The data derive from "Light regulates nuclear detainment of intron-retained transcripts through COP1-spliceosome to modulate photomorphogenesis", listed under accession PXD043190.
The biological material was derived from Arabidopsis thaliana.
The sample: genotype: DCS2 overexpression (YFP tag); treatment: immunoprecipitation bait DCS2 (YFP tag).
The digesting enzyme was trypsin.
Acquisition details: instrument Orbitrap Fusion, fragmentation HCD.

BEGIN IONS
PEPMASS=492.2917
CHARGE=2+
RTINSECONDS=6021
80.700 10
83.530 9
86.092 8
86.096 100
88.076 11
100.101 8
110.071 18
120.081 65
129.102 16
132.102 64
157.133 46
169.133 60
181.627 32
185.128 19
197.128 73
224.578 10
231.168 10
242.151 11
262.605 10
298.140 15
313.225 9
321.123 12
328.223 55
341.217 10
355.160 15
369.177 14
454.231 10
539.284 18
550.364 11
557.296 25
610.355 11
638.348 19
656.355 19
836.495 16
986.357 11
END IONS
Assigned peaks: 132.102: y1 +L, 231.168: y2 +V, 328.223: y3 +P, 185.128: b2 +AL, 242.151: b3 +G, 341.217: b4 +V, 557.296: b6 +DT, 656.355: b7 +V, 539.284: b6-H2O, 638.348: b7-H2O, 157.133: a2, 313.225: a4, 169.133: int VP-CO, 197.128: int VP, 86.096: immonium L/I
Peptide call: ALGVDTVPVL 99%
Modifications: none | Monoisotopic mass: 982.5699 Da | Precursor mass error: -1.1 ppm | Share of listed intensity explained: 63% | Backbone bonds with an ion: 7 of 9 | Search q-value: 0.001 | Measured neutral mass: 982.569 Da | Termini: one end was not made by the enzyme | Residues the ladder does not order: A1-L2, D5-T6